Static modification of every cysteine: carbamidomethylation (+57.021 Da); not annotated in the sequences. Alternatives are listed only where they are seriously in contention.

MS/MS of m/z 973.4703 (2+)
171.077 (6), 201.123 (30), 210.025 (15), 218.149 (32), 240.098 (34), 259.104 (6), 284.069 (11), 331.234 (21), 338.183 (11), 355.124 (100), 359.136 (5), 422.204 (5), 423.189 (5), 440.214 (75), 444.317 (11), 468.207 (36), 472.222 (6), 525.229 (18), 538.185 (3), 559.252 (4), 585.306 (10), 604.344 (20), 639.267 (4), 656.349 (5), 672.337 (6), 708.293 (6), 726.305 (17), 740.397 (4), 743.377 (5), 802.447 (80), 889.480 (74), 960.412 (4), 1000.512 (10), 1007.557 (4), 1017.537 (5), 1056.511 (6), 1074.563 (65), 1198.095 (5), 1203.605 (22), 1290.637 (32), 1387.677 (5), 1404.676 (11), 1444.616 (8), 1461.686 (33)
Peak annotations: 218.149 is y2; 331.234 is y3; 444.317 is y4; 604.344 is y5; 802.447 is y7; 889.480 is y8; 1017.537 is y9; 1074.563 is y10; 1203.605 is y11; 1290.637 is y12; 1404.676 is y13; 1461.686 is y14; 201.123 is y2-NH3; 1000.512 is y9-NH3; 240.098 is b2-NH3; 355.124 is b3-NH3; 468.207 is b4-NH3; 525.229 is b5-NH3; 639.267 is b6-NH3; 726.305 is b7-NH3; 259.104 is int. GNS; 359.136 is int. PTC; 472.222 is int. PTCL; 585.306 is int. PTCLL
Top hit: QQDIGNSEGQSPTCLLAK
P(correct): 0.99
Alternative assignments: -
Modifications: only the fixed ones
Mass error: +2.5 ppm
Matched intensity: 78%
Bonds covered: 12 of 17
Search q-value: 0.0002
From protein: Apolipoprotein B-100 (LOC106571178, A0A1S3M854)
Position in protein: 19-36
Cleavage: one end was not made by the enzyme

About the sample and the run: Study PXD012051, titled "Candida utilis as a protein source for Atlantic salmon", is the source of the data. The sample was obtained from Salmo salar. Experimental condition: material: blood plasma. Peptides were produced with trypsin as the protease. The instrument was Q Exactive.